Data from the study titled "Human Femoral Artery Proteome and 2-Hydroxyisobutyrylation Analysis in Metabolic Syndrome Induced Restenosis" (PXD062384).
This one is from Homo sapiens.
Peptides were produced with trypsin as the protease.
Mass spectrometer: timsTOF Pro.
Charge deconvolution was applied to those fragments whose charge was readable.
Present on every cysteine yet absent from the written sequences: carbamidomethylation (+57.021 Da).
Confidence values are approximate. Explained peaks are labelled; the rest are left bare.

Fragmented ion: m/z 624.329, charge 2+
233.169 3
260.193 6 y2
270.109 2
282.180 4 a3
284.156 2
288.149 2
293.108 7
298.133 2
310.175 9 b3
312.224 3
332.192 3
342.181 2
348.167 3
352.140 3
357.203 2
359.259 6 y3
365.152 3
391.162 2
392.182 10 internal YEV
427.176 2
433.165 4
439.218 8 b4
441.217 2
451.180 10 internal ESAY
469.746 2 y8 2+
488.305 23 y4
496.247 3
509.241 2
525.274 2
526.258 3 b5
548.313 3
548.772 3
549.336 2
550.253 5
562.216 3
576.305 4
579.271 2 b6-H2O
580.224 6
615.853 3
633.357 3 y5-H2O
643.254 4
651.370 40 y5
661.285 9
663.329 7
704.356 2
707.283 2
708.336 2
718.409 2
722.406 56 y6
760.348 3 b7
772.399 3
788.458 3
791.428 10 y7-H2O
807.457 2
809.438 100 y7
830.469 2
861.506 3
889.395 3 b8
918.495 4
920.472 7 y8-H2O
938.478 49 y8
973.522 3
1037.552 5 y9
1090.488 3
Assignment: (pyro)-QVVESAYEVIK
Estimated confidence: 99%
Next best: nothing close
Chemical formula: C57H90N12O19; Calculated monoisotopic mass: 1246.6445 Da; Bonds covered: 8 of 10; Protein match: L-lactate dehydrogenase A chain (LDHA, P00338); Residues whose order the peaks leave open: Q1-V2, I10-K11